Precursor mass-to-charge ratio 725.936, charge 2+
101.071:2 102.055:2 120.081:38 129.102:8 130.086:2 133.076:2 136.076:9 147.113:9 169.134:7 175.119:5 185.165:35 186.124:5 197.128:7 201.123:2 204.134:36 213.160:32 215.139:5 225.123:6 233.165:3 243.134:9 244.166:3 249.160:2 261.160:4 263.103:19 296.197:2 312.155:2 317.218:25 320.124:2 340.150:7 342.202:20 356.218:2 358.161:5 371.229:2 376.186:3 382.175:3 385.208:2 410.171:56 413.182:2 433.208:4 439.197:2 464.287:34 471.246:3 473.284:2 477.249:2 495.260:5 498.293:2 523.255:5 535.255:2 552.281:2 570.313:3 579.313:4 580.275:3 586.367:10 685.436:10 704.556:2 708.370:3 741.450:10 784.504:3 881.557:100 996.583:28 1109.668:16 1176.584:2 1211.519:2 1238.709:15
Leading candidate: VLELDPVVLNLAR (very strong)
Chemical formula: C66H115N17O19; Intensity explained: 51%; Backbone bonds with an ion: 9 of 12; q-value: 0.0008; Precursor neutral mass: 1449.857 Da
Peak annotations:
101.071 2 unassigned
102.055 2 Imm-E
120.081 38 unassigned
129.102 8 unassigned
130.086 2 unassigned
133.076 2 unassigned
136.076 9 unassigned
147.113 9 unassigned
169.134 7 int. PV-CO
175.119 5 y1
185.165 35 a2
186.124 5 unassigned
197.128 7 int. PV
201.123 2 unassigned
204.134 36 unassigned
213.160 32 b2
215.139 5 int. LE-CO
225.123 6 int. LE-H2O
233.165 3 unassigned
243.134 9 int. LE
244.166 3 unassigned
249.160 2 unassigned
261.160 4 unassigned
263.103 19 unassigned
296.197 2 int. PVV
312.155 2 int. DPV
317.218 25 unassigned
320.124 2 unassigned
340.150 7 int. ELD-H2O
342.202 20 b3
356.218 2 int. LEL
358.161 5 int. ELD
371.229 2 unassigned
376.186 3 unassigned
382.175 3 unassigned
385.208 2 unassigned
410.171 56 unassigned
413.182 2 unassigned
433.208 4 unassigned
439.197 2 unassigned
464.287 34 unassigned
471.246 3 int. LELD
473.284 2 y4
477.249 2 unassigned
495.260 5 unassigned
498.293 2 unassigned
523.255 5 unassigned
535.255 2 unassigned
552.281 2 unassigned
570.313 3 b5
579.313 4 unassigned
580.275 3 unassigned
586.367 10 y5
685.436 10 y6
704.556 2 unassigned
708.370 3 unassigned
741.450 10 unassigned
784.504 3 y7
881.557 100 y8
996.583 28 y9
1109.668 16 y10
1176.584 2 unassigned
1211.519 2 unassigned
1238.709 15 y11

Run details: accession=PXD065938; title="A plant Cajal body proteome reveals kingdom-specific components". The sample analysed here came from Nicotiana benthamiana. Recorded for this sample: material: leaf; extract: streptavidin-enriched biotinylated proteins; treatment: biotin labelling; method: Q Exactive HF, top7; pooled peak list. Digestion of the proteins employed trypsin. The software merged each recognised isotope cluster into one peak at charge 1.